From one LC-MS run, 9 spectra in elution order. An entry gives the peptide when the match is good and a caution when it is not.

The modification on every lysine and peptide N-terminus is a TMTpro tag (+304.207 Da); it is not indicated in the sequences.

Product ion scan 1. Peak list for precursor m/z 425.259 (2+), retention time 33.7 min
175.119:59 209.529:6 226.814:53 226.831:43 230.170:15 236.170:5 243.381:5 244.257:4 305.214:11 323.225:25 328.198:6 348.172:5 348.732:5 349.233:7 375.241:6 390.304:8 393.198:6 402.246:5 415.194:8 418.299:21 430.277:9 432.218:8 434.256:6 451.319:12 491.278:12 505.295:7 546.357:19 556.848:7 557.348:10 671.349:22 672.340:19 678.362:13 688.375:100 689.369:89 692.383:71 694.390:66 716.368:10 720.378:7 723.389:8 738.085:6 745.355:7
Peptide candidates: no peptide assigned
Neutral mass: 848.503 Da

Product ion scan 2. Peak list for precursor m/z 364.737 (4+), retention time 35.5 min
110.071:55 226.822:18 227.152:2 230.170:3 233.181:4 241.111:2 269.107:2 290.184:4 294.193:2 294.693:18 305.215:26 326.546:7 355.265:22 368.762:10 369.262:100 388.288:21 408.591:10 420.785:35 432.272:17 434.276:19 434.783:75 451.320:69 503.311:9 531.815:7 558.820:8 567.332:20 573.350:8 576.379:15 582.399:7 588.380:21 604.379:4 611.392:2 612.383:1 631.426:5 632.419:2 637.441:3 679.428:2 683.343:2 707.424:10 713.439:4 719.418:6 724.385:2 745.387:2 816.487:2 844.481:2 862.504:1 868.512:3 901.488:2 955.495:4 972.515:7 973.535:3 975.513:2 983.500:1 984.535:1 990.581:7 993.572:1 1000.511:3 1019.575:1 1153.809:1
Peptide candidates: no reliable match
Neutral mass: 1454.919 Da

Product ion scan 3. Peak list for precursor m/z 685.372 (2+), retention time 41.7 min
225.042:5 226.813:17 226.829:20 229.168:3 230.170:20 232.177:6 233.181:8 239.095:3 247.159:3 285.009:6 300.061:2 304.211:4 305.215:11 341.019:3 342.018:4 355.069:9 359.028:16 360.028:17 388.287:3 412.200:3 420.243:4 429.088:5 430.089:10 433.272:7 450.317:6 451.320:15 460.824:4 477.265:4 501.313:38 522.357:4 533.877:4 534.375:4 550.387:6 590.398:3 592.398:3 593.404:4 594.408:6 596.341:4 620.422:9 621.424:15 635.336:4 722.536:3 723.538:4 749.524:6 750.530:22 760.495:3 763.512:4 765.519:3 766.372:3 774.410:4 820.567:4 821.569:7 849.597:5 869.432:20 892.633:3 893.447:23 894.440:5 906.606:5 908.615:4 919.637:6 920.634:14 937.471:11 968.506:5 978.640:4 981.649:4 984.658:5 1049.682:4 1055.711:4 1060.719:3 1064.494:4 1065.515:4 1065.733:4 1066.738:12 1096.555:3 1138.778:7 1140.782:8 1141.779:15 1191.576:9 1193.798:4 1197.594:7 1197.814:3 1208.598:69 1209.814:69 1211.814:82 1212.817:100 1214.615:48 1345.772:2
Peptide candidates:
* QYTGDVQVR [tentative, 55%]
* something unlisted [tentative, 45%]
Neutral mass: 1368.729 Da
Assignments: 501.313 (y4); 774.410 (y7); 937.471 (y8); 433.272 (b1); 596.341 (b2); 869.432 (b5); 968.506 (b6); 1096.555 (b7); 305.215 (tag ion)

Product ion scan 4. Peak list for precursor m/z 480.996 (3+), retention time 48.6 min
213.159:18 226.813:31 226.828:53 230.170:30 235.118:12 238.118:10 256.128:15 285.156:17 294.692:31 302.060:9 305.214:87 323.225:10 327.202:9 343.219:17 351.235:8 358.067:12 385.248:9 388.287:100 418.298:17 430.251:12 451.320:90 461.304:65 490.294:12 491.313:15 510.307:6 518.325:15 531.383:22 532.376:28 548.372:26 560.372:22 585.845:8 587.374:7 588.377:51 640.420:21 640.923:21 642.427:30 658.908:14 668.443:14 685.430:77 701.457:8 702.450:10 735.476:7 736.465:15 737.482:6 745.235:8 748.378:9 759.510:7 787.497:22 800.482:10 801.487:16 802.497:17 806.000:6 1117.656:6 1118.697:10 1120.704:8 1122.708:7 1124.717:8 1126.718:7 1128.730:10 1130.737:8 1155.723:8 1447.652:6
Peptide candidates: unknown
Neutral mass: 1439.966 Da

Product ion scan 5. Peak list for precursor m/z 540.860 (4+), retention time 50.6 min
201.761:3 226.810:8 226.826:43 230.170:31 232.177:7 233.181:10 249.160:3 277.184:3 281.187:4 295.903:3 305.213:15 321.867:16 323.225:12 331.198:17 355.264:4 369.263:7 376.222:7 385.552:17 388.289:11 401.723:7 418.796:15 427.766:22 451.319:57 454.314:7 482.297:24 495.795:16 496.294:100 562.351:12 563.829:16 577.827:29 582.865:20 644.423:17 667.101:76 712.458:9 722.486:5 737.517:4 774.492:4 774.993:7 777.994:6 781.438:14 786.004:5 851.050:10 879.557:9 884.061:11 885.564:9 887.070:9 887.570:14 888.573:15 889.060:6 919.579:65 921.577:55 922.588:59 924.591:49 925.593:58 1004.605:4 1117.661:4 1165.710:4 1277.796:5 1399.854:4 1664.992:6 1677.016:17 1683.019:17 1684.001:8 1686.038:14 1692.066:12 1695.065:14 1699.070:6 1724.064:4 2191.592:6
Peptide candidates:
* KVAEQLKK [leaning, 80%]
* something unlisted [doubtful, 20%]
Neutral mass: 2159.411 Da
Assignments: 451.319 (y1); 712.458 (y7(2+)); 737.517 (b1); 369.263 (b1(2+)); 418.796 (b2(2+)); 454.314 (b3(2+)); 582.865 (b5(2+)); 1277.796 (b6); 305.213 (tag ion)

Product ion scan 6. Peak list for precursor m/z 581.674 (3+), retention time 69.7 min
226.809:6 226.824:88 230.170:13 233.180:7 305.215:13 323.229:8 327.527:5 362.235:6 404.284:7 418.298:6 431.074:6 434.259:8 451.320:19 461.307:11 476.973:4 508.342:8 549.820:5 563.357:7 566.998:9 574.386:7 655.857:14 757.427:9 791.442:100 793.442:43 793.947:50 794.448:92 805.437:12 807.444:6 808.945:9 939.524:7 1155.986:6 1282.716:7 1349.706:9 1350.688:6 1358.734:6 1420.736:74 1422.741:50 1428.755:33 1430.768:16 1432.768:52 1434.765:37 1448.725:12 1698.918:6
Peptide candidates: no peptide assigned
Neutral mass: 1742.000 Da

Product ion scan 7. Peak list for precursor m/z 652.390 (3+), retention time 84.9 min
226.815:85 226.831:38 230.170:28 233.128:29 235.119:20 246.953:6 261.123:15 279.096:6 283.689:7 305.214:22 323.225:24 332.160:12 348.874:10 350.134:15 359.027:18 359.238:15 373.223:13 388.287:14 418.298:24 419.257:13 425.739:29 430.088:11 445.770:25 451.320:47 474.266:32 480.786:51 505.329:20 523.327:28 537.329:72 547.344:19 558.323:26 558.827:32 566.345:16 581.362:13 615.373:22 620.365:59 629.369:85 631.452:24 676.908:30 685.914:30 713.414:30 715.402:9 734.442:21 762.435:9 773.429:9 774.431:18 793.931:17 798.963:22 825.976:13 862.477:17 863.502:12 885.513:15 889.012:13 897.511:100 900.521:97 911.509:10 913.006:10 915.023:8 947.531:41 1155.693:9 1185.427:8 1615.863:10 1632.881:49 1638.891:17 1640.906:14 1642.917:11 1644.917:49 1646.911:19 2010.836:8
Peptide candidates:
* NIKEFVQELAR [tentative, 60%]
* something unlisted [tentative, 40%]
Neutral mass: 1954.148 Da
Assignments: 359.238 (y3); 715.402 (y6); 862.477 (y7); 419.257 (b1); 547.344 (b4(2+)); 734.442 (b7(2+)); 798.963 (b8(2+)); 305.214 (tag ion)

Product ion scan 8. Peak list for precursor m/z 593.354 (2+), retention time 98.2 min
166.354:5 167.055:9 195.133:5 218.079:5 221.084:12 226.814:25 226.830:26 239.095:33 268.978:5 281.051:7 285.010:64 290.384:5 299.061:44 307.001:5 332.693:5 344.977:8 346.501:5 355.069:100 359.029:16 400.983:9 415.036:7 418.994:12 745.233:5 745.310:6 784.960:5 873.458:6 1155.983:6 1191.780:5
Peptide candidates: unidentified
Neutral mass: 1184.693 Da

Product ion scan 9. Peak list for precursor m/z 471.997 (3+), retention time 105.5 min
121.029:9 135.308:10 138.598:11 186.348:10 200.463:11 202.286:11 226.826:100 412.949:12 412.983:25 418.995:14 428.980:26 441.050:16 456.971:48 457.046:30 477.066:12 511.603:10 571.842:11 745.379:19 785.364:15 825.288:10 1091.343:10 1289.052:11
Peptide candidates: unidentified
Neutral mass: 1412.969 Da

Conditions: Sample species: Bdellovibrio bacteriovorus HD100. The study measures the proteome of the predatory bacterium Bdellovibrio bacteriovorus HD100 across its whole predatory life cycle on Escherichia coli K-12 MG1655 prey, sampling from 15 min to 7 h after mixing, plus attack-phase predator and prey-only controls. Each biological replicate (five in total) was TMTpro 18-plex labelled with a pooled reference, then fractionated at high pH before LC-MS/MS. Sample conditions: strain: HD100 and K-12 MG1655; material: cell pellet; genotype: wild type; medium: Ca/HEPES buffer. Proteolytic enzyme: trypsin. Tandem mass spectra were obtained on Orbitrap Fusion Lumos.